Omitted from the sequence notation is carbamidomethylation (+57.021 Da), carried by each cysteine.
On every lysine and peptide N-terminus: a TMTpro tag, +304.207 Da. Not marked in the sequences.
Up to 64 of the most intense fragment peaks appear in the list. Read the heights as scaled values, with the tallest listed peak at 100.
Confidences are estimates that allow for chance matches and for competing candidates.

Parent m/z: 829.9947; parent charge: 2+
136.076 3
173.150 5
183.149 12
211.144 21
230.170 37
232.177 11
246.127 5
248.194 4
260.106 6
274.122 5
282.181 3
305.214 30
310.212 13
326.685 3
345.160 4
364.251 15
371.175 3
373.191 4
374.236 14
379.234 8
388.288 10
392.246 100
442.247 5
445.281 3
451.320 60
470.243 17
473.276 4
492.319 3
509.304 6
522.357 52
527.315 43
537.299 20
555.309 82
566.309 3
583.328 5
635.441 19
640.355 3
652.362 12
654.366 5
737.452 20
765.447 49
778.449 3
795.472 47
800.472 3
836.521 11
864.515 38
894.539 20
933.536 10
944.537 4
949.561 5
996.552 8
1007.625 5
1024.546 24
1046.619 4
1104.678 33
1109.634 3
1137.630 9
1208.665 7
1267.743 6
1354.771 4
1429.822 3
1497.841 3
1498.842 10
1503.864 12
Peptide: SYPLVCIAK, 99%
Chemical formula: C64[13C]14H129N13[15N]4O19S; Precursor mass error: +1.6 ppm; Backbone bonds with an ion: 8 of 8; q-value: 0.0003; Organism: Homo sapiens; Precursor neutral mass: 1657.975 Da; Stretches of unproven order: none
Annotated peaks: imm(Y) 136.08; int. PL-CO 183.15; int. PL 211.14; int. CI-CO 246.13; int. VC 260.11; int. CI 274.12; whole tag 305.21; int. PLV 310.21; int. CIA 345.16; a1 364.25; int. LVC 373.19; b1 392.25; y1 451.32; int. PLVC 470.24; int. YPLV 473.28; y2 522.36; a2 527.32; b2-H2O 537.30; b2 555.31; int. PLVCI 583.33; y3 635.44; b3 652.36; int. PLVCIA 654.37; a4 737.45; b4 765.45; y4-NH3 778.45; y4 795.47; a5 836.52; b5 864.52; y5 894.54; a6 996.55; y6 1007.63; b6 1024.55; y7 1104.68; a7 1109.63; b7 1137.63; b8 1208.67; y8 1267.74

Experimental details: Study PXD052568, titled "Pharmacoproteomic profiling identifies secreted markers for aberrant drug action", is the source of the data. Sample: Homo sapiens. Recorded for this sample: strain: HepaRG. Protease: trypsin.